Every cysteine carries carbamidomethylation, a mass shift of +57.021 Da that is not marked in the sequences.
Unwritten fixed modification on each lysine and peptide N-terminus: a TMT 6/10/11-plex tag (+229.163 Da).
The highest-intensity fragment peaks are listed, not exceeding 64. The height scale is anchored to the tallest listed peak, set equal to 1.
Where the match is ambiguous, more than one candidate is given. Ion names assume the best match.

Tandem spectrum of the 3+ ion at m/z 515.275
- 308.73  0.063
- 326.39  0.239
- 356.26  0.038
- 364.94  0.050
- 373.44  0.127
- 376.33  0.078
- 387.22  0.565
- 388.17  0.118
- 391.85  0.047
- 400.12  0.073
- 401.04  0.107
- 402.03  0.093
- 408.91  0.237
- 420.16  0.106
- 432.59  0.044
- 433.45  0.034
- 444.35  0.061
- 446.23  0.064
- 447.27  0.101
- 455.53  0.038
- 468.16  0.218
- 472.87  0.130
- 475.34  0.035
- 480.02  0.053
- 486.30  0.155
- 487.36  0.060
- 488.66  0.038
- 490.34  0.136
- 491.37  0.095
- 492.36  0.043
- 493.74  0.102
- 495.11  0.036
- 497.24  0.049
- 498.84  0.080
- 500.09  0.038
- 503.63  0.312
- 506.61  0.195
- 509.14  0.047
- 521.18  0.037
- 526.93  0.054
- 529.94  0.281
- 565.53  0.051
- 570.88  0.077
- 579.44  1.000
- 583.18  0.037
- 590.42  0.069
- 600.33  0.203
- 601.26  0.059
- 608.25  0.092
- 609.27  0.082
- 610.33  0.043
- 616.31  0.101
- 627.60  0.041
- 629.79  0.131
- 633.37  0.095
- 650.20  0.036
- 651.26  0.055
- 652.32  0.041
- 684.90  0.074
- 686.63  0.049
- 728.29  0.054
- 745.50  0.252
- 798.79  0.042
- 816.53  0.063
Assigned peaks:
| m/z | ion |
|---|---|
| 579.44 | b8++ |
| 387.22 | y3 |
| 529.94 | b7++ |
| 745.50 | b4 |
| 408.91 | b5++ |
| 600.33 | y5 |
| 486.30 | y4 |
| 472.87 | b6++ |
| 388.17 | y3 M+1 |
| 616.31 | b3 |
| 816.53 | b5 |
| 487.36 | y4 M+1 |
| 601.26 | y5 M+1 |
| 728.29 | y6 |
| 475.34 | a2 |
Sequence: CILEAQNVPDR
Est. probability: 99%
Alternatives: nothing close
Mods: only the fixed ones
Theoretical neutral mass: 1542.8027 Da
Intensity explained: 46%
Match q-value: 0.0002
Protein: Immunoglobulin superfamily member 3 (IGSF3, O75054)
Location: 302-312
Measured neutral mass: 1542.803 Da
Order not shown by the fragments: C1-L3, P9-R11

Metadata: Sample organism: Homo sapiens. Protein digestion was performed with trypsin. The instrument in this experiment was Orbitrap Fusion; ions were fragmented by CID. Low-resolution MS/MS; allow 0.5 m/z on fragment masses.